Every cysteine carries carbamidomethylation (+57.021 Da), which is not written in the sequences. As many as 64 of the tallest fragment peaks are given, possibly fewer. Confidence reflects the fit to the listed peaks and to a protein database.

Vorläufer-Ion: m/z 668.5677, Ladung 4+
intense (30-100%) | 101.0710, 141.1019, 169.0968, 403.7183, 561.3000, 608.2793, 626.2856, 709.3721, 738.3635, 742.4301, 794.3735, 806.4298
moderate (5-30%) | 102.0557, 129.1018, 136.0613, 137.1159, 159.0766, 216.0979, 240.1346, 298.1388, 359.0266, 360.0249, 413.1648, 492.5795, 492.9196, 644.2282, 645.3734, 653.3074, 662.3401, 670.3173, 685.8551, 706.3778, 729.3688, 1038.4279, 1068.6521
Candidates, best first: {"K[+8.0142]SEDGTPAEDGTPAATGGSQPPSM[+15.9949]GR[+10.0083]K[+8.0142]": 0.60}
Identified fragments:
806.4298,y7
403.7183,y7 2+
742.4301,y7-CH4SO
169.0968,int PA
738.3635,y15 2+
141.1019,int PA-CO
626.2856,b6
794.3735,b8
101.0710,Imm-Q
608.2793,b6-H2O
709.3721,y6
137.1159,y1-H2O
240.1346,int PAA
413.1648,int PAED
492.5795,y15 3+
729.3688,y15-H2O 2+
1038.4279,b10
645.3734,y6-CH4SO
102.0557,Imm-E
159.0766,int GT
216.0979,int SQ
298.1388,int PAE

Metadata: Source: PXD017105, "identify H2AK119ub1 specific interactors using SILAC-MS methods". Organism: Homo sapiens. Digestion of the proteins employed trypsin. Fragmentation by HCD; spectra measured on Q Exactive.